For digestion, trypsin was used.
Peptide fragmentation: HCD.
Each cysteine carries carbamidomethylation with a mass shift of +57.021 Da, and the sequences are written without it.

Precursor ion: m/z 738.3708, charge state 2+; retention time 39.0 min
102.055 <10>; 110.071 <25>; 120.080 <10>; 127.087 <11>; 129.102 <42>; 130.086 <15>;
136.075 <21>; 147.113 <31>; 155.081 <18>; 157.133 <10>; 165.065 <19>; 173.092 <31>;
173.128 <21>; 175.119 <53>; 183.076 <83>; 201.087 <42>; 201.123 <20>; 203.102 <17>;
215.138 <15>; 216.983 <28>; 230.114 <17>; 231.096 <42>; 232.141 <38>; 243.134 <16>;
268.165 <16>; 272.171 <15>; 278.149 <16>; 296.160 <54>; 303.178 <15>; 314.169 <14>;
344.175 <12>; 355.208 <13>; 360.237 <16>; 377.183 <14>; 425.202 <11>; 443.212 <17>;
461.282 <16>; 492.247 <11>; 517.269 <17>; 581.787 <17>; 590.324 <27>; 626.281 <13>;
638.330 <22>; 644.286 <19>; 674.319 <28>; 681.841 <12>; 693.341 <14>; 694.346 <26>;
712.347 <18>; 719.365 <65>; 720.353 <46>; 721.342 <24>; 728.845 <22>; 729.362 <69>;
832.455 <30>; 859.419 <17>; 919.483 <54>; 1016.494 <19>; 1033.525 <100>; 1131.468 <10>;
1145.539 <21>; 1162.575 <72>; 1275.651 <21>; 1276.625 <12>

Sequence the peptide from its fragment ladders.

The precursor appears at m/z 738.3708 with charge 2+; its neutral mass is 1474.727 Da.

We read the y series from the C-terminus, starting from water plus a proton (19.018):
y1 175.119: +156.101 = R
y2 232.141: +57.022 = G
y3 360.237: +128.096 = K
y4 461.282: +101.045 = T
y5 590.324: +129.042 = E
y6 719.365: +129.041 = E
y7 832.455: +113.090 = L/I
y8 919.483: +87.028 = S
y9 1033.525: +114.042 = N
y10 1162.575: +129.050 = E
y11 1275.651: +113.076 = L/I
How far from the last y ion to MH+? 200.08 = a gap, perhaps A + E

Beginning at a proton (1.007), read the b ions from the N-terminus:
b2 201.087: +200.080 = a gap, perhaps A + E
b3 314.169: +113.082 = L/I
b4 443.212: +129.043 = E
b6 644.286: +201.074 = a gap, perhaps N + S

These steps get as far as [200.080]LENSLEETKGR, leaving the gaps open. Read L as L or I.

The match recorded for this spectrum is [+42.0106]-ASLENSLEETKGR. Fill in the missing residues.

200.080 Da is [+42.0106]-AS, whose residues add up to 200.080.
Total: 1474.726 Da calculated, 1474.727 Da from the precursor.

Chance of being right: 90%
Marked peaks: 102.06: immonium E, 173.09: a2+, 173.13: internal SL-CO, 175.12: y1+, 183.08: b2-H2O+, 201.09: b2+, 201.12: internal SL, 203.10: internal ET-CO, 215.14: internal LE-CO, 231.10: internal ET, 232.14: y2+, 243.13: internal LE, 296.16: b3-H2O+, 314.17: b3+, 360.24: y3+, 425.20: b4-H2O+, 443.21: b4+, 461.28: y4+, 517.27: y9++, 581.79: y10++, 590.32: y5+, 626.28: b6-H2O+, 638.33: y11++, 644.29: b6+, 681.84: y12++, 719.37: y6+, 729.36: parent-H2O++, 832.46: y7+, 919.48: y8+, 1016.49: y9-NH3+, 1033.53: y9+, 1145.54: y10-NH3+, 1162.58: y10+, 1275.65: y11+